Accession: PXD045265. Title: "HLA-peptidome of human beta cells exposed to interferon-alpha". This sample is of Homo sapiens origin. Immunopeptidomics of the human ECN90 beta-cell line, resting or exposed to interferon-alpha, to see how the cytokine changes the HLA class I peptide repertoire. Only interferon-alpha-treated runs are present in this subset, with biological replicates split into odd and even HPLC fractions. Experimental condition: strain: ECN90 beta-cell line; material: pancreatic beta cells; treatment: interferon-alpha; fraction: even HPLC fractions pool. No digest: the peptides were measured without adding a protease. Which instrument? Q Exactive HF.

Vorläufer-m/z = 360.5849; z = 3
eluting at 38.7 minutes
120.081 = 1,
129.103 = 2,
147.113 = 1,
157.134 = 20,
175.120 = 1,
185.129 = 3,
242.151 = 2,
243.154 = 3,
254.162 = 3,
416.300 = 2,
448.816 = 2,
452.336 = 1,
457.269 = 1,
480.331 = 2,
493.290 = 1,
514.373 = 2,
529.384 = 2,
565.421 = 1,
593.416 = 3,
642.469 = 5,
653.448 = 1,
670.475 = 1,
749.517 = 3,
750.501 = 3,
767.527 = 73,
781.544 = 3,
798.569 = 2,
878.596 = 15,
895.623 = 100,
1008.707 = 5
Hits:
1) ALPRLIIRK 99%
Chemical formula: C50H94N16O10; Theoretical neutral mass: 1078.7339 Da; Bond coverage: 7 of 8; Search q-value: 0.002; Organism: Homo sapiens; Order taken from the database: I7-R8
Matched peaks: y1 at 147.113 | y3 at 416.300 | y4 at 529.384 | y5 at 642.469 | y6 at 798.569 | y7 at 895.623 | y8 at 1008.707 | b2 at 185.129 | y1-18 at 129.103 | y6-17 at 781.544 | y7-17 at 878.596 | a2 at 157.134 | PR internal at 254.162 | LPRL internal at 480.331 | PRLII internal at 593.416 | PRLIIR internal at 749.517